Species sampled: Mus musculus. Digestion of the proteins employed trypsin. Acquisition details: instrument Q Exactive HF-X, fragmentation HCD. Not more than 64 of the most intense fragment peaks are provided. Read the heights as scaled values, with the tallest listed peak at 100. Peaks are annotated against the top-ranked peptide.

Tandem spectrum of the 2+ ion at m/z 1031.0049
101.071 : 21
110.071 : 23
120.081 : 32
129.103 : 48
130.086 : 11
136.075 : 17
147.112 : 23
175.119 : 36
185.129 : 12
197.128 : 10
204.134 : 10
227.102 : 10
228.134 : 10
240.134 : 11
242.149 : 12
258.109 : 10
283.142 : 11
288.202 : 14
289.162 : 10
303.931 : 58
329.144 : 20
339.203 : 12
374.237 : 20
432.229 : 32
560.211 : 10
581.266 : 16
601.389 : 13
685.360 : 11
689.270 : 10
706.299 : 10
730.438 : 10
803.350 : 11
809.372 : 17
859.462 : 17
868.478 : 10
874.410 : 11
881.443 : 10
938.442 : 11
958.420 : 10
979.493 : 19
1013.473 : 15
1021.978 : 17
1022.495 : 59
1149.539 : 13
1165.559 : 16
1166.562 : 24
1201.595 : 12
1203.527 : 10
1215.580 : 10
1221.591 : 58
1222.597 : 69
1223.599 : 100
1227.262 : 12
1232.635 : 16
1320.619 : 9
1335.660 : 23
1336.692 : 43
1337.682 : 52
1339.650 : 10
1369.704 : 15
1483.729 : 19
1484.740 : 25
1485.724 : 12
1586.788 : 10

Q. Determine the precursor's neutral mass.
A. In daltons, 2059.995, from (m/z − 1.00728) × 2.

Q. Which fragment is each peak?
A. y1 (175.119), y2 (289.162), y4 (581.266), y6 (809.372), y8 (979.493), y10 (1221.591), b2 (240.134), b3 (339.203), prec-NH3 2+ (1022.495), Imm-Q (101.071), Imm-Y (136.075), y10 isotope (1222.597), y10 2nd isotope (1223.599)

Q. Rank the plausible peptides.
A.
  [Gln->pyro-Glu]-QKVWSEVNQAVLDYENR 0.99